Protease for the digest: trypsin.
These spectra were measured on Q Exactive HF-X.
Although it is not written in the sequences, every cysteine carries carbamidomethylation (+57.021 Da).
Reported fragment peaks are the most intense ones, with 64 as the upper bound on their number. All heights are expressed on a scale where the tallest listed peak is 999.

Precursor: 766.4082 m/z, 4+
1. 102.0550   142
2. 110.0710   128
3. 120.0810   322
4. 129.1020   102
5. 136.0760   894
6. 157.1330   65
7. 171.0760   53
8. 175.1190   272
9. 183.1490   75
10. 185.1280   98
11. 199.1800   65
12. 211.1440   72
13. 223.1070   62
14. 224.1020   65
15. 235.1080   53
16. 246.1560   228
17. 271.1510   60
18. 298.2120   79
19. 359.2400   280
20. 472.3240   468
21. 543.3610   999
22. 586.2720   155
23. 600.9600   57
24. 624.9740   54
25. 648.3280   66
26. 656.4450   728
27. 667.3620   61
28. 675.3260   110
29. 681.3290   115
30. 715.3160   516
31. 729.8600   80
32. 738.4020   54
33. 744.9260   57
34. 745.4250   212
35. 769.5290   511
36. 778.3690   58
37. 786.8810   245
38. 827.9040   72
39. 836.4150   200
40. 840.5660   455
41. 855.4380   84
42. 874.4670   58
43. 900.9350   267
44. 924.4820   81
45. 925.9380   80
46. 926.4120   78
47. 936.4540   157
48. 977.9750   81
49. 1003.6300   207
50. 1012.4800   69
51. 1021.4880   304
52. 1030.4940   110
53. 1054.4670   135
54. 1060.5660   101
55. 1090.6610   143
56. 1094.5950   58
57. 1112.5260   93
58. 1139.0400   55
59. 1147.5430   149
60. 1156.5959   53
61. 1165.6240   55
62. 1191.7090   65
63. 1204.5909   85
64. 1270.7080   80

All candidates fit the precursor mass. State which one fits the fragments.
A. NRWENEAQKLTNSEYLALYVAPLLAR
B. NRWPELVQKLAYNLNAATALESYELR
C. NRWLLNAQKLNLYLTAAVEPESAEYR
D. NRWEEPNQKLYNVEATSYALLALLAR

D fits best. Series b and y, matched ions: 7 for A, 2 for B, 2 for C and 25 for D.

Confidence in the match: 99%
Ions assigned: 102.0550: Imm-E | 136.0760: Imm-Y | 157.1330: internal AL-CO | 175.1190: y1 | 185.1280: internal AL | 235.1080: internal YA | 246.1560: y2 | 271.1510: b2 | 298.2120: internal ALL | 359.2400: y3 | 472.3240: y4 | 543.3610: y5 | 586.2720: b4 | 600.9600: b14^3+ | 648.3280: b10^2+ | 656.4450: y6 | 715.3160: b5 | 729.8600: b11^2+ | 769.5290: y7 | 778.3690: b12-NH3^2+ | 786.8810: b12^2+ | 827.9040: b13-NH3^2+ | 836.4150: b13^2+ | 840.5660: y8 | 900.9350: b14^2+ | 926.4120: b7 | 936.4540: b15^2+ | 977.9750: b16-H2O^2+ | 1003.6300: y9 | 1021.4880: b17-H2O^2+ | 1030.4940: b17^2+ | 1054.4670: b8 | 1090.6610: y10 | 1139.0400: b19-NH3^2+ | 1147.5430: b19^2+ | 1191.7090: y11
Another precursor seems to contribute: HSVQDGKEYGVVLAPDGSTVAVEPLLAGLWAGLQGHR, charge 5, m/z 766.20; its peaks: 667.3620: y6 | 738.4020: y7 | 924.4820: y8 | 1165.6240: y11